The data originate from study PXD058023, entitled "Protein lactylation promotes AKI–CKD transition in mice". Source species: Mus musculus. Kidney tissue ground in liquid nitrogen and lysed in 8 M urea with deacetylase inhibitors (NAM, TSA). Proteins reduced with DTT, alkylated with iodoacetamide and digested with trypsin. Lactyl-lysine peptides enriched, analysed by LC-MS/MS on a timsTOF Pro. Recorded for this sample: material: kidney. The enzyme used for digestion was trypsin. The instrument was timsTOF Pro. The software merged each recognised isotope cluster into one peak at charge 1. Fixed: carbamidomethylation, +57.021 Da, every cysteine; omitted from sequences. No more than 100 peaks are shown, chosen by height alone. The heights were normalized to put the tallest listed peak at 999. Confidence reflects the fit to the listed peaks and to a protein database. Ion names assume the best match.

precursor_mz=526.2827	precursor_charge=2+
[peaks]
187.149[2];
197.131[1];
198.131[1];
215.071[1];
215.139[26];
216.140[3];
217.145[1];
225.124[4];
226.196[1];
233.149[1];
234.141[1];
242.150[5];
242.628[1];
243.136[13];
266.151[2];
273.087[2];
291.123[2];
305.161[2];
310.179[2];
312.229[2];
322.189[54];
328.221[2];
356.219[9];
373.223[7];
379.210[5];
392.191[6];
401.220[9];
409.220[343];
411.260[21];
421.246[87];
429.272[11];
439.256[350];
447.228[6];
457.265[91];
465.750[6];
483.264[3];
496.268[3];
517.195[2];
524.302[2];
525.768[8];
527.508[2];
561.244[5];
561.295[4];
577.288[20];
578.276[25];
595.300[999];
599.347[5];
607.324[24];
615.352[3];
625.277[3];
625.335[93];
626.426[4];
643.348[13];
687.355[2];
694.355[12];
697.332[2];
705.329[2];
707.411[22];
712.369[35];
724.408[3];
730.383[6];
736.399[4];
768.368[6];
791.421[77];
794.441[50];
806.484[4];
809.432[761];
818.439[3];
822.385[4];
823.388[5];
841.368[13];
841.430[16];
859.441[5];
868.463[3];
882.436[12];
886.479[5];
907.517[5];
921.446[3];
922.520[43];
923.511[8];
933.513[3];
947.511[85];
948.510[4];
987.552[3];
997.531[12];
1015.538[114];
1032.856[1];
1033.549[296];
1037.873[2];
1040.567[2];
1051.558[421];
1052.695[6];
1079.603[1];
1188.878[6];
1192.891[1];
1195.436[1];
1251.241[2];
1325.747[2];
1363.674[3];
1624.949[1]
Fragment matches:
ion	m/z
a(2)	215.139
b(2)-18	225.124
b(2)	243.136
y(2)-17	305.161
y(2)	322.189
internal-K(+86.04)W-28	373.223
y(3)-17	392.191
internal-K(+86.04)W	401.220
y(3)	409.220
a(3)	429.272
b(3)-18	439.256
b(3)	457.265
y(4)-18	577.288
y(4)-17	578.276
y(4)	595.300
a(4)	615.352
b(4)-18	625.335
b(4)	643.348
b(5)-18	712.369
b(5)	730.383
y(5)-18	791.421
y(5)	809.432
b(6)-18	859.441
y(6)	922.520
precursor	1051.558
Candidates, best first:
* EIK(+86.04)WSFR (high)
Modified residues: hydroxyisobutyrylation on K3
Monoisotopic mass: 1050.5498 Da
Mass error: +1.0 ppm
Share of listed intensity explained: 78%
Cleavages seen: 5 of 6
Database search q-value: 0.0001
Stretches of unproven order: F6-R7